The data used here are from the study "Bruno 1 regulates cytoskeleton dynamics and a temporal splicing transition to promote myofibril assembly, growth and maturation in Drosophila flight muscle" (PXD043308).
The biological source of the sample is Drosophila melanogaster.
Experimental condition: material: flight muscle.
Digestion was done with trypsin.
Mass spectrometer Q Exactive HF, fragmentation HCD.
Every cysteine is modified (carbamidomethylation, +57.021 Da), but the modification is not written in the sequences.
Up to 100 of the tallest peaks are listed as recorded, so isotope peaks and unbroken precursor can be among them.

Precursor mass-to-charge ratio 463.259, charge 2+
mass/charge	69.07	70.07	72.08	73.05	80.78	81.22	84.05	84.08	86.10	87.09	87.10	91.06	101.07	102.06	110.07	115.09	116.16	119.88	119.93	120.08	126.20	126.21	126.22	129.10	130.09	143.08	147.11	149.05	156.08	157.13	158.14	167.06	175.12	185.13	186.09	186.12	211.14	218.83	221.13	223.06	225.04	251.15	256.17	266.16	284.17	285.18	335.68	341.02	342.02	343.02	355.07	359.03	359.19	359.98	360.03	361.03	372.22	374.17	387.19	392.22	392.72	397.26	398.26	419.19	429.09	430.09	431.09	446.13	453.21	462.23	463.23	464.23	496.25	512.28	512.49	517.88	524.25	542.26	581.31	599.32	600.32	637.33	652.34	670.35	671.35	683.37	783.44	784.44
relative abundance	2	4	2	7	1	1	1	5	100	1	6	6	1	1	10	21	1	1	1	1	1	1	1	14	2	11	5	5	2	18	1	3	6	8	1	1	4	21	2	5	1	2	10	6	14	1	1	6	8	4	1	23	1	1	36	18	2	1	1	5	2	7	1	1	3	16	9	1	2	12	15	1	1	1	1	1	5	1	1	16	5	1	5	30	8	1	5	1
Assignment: AAIASDIHK (0.99)
PTMs: none
Molecular formula: C40H68N12O13
Calculated monoisotopic mass: 924.5029 Da
Matched intensity: 56%
Bonds covered: 7 of 8
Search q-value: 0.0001
Observed mass: 924.503 Da
Stretches of unproven order: none
Labelled peaks:
- Imm-L/I, 86.10
- y6+, 670.35
- a2+, 115.09
- internal AI-CO, 157.13
- y5+, 599.32
- y2+, 284.17
- y1-H2O+, 129.10
- b2+, 143.08
- Imm-H, 110.07
- b3+, 256.17
- y6+ isotope, 671.35
- internal AI, 185.13
- y3+, 397.26
- y2-H2O+, 266.16
- Imm-L/I isotope, 87.10
- y5+ isotope, 600.32
- y1+, 147.11
- Imm-K-NH3, 84.08
- y6-H2O+, 652.34
- y7+, 783.44
- y7++, 392.22
- y1-NH3+, 130.09
- y7++ isotope, 392.72
- internal IH, 251.15
- internal SDIH, 453.21
- y5-H2O+, 581.31
- y6++, 335.68
- y7+ isotope, 784.44
- y2+ isotope, 285.18
- y4+, 512.28
- internal IASD, 387.19
- y3+ isotope, 398.26
- internal AI-CO isotope, 158.14